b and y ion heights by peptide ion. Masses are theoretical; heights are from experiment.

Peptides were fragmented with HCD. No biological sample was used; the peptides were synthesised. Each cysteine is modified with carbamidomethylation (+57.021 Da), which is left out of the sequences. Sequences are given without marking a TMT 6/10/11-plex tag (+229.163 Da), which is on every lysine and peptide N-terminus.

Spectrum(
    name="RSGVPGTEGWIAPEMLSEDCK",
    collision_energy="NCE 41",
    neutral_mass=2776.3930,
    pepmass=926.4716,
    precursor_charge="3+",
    ms2=[
    (315.200, 0.04, "b4++"),
    (376.276, 0.41, "y1+"),
    (386.271, 0.08, "b1+"),
    (392.237, 0.03, "b6++"),
    (442.761, 0.09, "b7++"),
    (507.283, 0.36, "b8++"),
    (530.325, 0.12, "b3+"),
    (535.793, 0.69, "b9++"),
    (536.306, 1.00, "y2+"),
    (628.833, 0.39, "b10++"),
    (629.393, 0.13, "b4+"),
    (651.333, 0.25, "y3+"),
    (685.375, 0.16, "b11++"),
    (720.893, 0.08, "b12++"),
    (780.376, 0.19, "y4+"),
    (833.941, 0.05, "b14++"),
    (867.408, 0.46, "y5+"),
    (980.492, 0.15, "y6+"),
    (1013.558, 0.17, "b8+"),
    (1070.579, 0.41, "b9+"),
    (1111.532, 0.12, "y7+"),
    (1256.658, 0.13, "b10+"),
    (1337.628, 0.09, "y9+"),
    (1408.665, 0.05, "y10+")
]
)

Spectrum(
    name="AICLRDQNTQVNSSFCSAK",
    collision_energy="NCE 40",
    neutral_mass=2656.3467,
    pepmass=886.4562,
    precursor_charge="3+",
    ms2=[
    (301.207, 0.62, "b1+"),
    (376.276, 1.00, "y1+"),
    (414.291, 0.34, "b2+"),
    (422.257, 0.10, "b5++"),
    (447.313, 0.44, "y2+"),
    (479.771, 0.32, "b6++"),
    (534.345, 0.60, "y3+"),
    (543.800, 0.07, "b7++"),
    (574.322, 0.45, "b3+"),
    (600.821, 0.16, "b8++"),
    (651.345, 0.15, "b9++"),
    (687.406, 0.29, "b4+"),
    (694.376, 0.67, "y4+"),
    (715.375, 0.59, "b10++"),
    (764.909, 0.14, "b11++"),
    (821.930, 0.29, "b12++"),
    (841.444, 0.31, "y5+"),
    (843.507, 0.06, "b5+"),
    (865.446, 0.14, "b13++"),
    (908.962, 0.07, "b14++"),
    (928.476, 0.32, "y6+"),
    (958.534, 0.20, "b6+"),
    (982.497, 0.04, "b15++"),
    (1015.508, 0.31, "y7+"),
    (1086.593, 0.05, "b7+"),
    (1122.539, 0.05, "y17++"),
    (1129.551, 0.37, "y8+"),
    (1141.546, 0.05, "b18++"),
    (1200.636, 0.12, "b8+"),
    (1228.619, 0.15, "y9+"),
    (1301.683, 0.06, "b9+"),
    (1356.678, 0.06, "y10+"),
    (1429.742, 0.08, "b10+")
]
)

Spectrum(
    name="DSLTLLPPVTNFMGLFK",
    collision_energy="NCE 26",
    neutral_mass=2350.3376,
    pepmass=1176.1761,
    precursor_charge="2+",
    ms2=[
    (345.197, 0.04, "b1+"),
    (376.276, 0.07, "y1+"),
    (432.229, 0.03, "b2+"),
    (523.344, 0.05, "y2+"),
    (545.313, 0.07, "b3+"),
    (636.428, 0.02, "y3+"),
    (646.361, 0.15, "b4+"),
    (693.450, 0.06, "y4+"),
    (740.415, 0.18, "y11++"),
    (759.445, 0.42, "b5+"),
    (824.490, 0.04, "y5+"),
    (872.529, 1.00, "b6+"),
    (969.582, 0.03, "b7+"),
    (971.559, 0.03, "y6+"),
    (1085.602, 0.03, "y7+"),
    (1165.703, 0.01, "b9+"),
    (1186.649, 0.05, "y8+"),
    (1285.718, 0.01, "y9+"),
    (1382.770, 0.08, "y10+"),
    (1479.823, 0.94, "y11+"),
    (1592.907, 0.09, "y12+"),
    (1705.991, 0.02, "y13+"),
    (1807.039, 0.02, "y14+")
]
)

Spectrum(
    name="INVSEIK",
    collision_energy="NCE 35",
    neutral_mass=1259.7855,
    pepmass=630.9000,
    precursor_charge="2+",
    ms2=[
    (343.254, 1.00, "b1+"),
    (376.276, 0.96, "y1+"),
    (457.297, 0.83, "b2+"),
    (489.360, 0.59, "y2+"),
    (556.366, 0.49, "b3+"),
    (618.402, 0.26, "y3+"),
    (643.398, 0.29, "b4+"),
    (705.434, 0.90, "y4+"),
    (772.440, 0.68, "b5+"),
    (804.503, 0.29, "y5+"),
    (885.524, 0.30, "b6+"),
    (918.546, 0.86, "y6+")
]
)